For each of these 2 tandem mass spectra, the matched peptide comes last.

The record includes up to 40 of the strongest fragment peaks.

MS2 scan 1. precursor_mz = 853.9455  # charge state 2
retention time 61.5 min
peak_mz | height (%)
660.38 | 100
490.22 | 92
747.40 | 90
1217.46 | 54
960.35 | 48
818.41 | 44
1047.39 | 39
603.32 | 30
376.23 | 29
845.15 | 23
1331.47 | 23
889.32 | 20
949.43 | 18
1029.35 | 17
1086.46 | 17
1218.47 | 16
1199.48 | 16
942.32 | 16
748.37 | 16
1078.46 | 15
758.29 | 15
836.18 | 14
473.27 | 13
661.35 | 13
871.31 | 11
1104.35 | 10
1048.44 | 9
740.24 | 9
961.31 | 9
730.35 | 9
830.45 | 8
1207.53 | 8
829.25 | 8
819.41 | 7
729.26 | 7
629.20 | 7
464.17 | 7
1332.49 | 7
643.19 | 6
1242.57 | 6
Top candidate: SAIDLEEMASGLNK[TMT6plex]
Reliability: 0.99
Other contenders: none close
PTMs: a TMT 6/10/11-plex tag on K14 | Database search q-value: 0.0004 | Source protein: Signal recognition particle subunit SRP54 (SRP54, P61011) | Position in protein: 58-71 | Species: Homo sapiens | Precursor neutral mass: 1705.876 Da | Order not shown by the fragments: S1-L5
What each peak is:
  376.23 y1
  473.27 y2-NH3
  490.22 y2
  603.32 y3
  629.20 b6
  643.19 y4-NH3
  660.38 y4
  661.35 y4 M+1
  729.26 y5-H2O
  730.35 y5-NH3
  740.24 b7-H2O
  747.40 y5
  748.37 y5 M+1
  758.29 b7
  818.41 y6
  819.41 y6 M+1
  845.15 precursor-H2O++
  871.31 b8-H2O
  889.32 b8
  942.32 b9-H2O
  949.43 y7
  960.35 b9
  961.31 b9 M+1
  1029.35 b10-H2O
  1047.39 b10
  1048.44 b10 M+1
  1078.46 y8
  1086.46 b11-H2O
  1104.35 b11
  1199.48 b12-H2O
  1207.53 y9
  1217.46 b12
  1218.47 b12 M+1
  1331.47 b13
  1332.49 b13 M+1

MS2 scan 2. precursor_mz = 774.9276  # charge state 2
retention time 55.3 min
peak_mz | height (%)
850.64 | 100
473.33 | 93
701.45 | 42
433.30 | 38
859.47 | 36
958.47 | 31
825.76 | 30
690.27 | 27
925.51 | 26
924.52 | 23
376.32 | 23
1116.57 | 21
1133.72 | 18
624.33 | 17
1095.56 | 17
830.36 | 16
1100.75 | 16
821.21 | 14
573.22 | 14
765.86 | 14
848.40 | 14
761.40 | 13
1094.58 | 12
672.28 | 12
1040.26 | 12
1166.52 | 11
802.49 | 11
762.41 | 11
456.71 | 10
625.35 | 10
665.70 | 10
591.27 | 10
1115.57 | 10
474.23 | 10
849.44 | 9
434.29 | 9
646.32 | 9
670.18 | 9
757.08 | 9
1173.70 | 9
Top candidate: DINTFVGTPVEK[TMT6plex]
Reliability: 0.90
Other contenders: none close
PTMs: a TMT 6/10/11-plex tag on K12 | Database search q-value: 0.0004 | Source protein: Proliferation marker protein Ki-67 (MKI67, P46013) | Position in protein: 1916-1927 | Species: Homo sapiens | Precursor neutral mass: 1547.841 Da | Order not shown by the fragments: D1-F5, P9-E11
What each peak is:
  376.32 y1
  573.22 b5-H2O
  591.27 b5
  672.28 b6-H2O
  690.27 b6
  701.45 y4
  765.86 precursor-H2O++
  802.49 y5
  830.36 b8-H2O
  848.40 b8
  849.44 b8 M+1
  859.47 y6
  958.47 y7
  1173.70 b11

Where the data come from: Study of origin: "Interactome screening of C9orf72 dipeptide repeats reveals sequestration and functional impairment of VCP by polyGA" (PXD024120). Biological source: Homo sapiens. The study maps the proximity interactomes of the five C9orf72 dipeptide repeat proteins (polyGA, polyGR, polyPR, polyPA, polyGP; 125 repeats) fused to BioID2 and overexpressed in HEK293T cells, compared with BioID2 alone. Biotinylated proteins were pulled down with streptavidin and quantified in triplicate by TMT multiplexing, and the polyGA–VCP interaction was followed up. Biotin labelling of BioID2-DPR expressing HEK293T cells, streptavidin bead pull-down, on-bead trypsin digestion, C18 desalting, TMT labelling; 50 cm EASY-spray column, Orbitrap Fusion Lumos, MultiNotch MS3. Sample details: strain: HEK293T; material: cells; extract: streptavidin pull-down of biotinylated proteins; mixed conditions: BioID2 alone, BioID2-polyGP, -polyGA, -polyPA, -polyGR, -polyPR, pools. Protein cleavage by trypsin. Which instrument and fragmentation? Orbitrap Fusion Lumos and CID. Fragment tolerance: 0.5 m/z.